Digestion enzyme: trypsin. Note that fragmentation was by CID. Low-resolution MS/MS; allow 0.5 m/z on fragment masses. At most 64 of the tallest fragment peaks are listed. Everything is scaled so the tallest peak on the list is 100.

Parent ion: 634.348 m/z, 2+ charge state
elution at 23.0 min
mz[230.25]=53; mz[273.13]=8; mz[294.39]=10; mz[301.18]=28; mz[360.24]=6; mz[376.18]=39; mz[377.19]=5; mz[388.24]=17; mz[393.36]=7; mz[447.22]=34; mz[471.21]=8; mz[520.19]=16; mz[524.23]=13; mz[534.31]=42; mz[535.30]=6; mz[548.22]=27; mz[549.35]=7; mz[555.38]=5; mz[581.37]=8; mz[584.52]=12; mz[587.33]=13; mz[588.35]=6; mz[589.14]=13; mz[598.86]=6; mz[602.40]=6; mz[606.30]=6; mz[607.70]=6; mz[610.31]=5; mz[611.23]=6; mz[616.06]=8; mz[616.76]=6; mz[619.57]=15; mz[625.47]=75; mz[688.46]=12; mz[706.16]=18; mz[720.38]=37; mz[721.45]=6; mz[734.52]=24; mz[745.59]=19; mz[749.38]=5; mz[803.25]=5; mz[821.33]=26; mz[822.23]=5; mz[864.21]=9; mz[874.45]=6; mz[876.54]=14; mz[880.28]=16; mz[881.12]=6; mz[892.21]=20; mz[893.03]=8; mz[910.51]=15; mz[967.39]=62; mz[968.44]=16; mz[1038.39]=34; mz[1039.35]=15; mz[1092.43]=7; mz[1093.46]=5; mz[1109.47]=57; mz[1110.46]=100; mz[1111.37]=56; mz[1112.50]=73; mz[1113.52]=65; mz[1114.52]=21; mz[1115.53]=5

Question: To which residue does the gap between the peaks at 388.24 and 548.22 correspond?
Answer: The gap equals 159.98 and corresponds to cysteine (C) with carbamidomethylation, which has a residue mass of 160.03.

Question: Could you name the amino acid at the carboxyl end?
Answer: Lysine, i.e. K.

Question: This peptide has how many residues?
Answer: Length: 7 residues.

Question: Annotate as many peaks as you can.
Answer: precursor-H2O++ at 625.47, y6 at 967.39, y3 at 534.31, y1 at 376.18, y4 at 720.38, y2 at 447.22, b1 at 301.18, b3 at 548.22, b5 at 821.33, b2 at 388.24, y6 M+1 at 968.44, y5 at 880.28, a3 at 520.19, a1 at 273.13, b3 M+1 at 549.35, y3 M+1 at 535.30, y5 M+1 at 881.12, b6-H2O at 874.45, a2 at 360.24, y4 M+1 at 721.45, b5 M+1 at 822.23, y1 M+1 at 377.19, b5-H2O at 803.25

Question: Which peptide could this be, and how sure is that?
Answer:
1. [TMT6plex]-ASC[Carbamidomethyl]WSAK[TMT6plex] 0.99

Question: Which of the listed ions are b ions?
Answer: b1, b2, b3 and b5.

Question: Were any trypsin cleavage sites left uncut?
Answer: No missed sites.

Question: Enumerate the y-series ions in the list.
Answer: y1, y2, y3, y4, y5 and y6.

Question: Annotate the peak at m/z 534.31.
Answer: m/z 534.31 is labelled y3, which refers to the last 3 residues (SAK), charge 1+.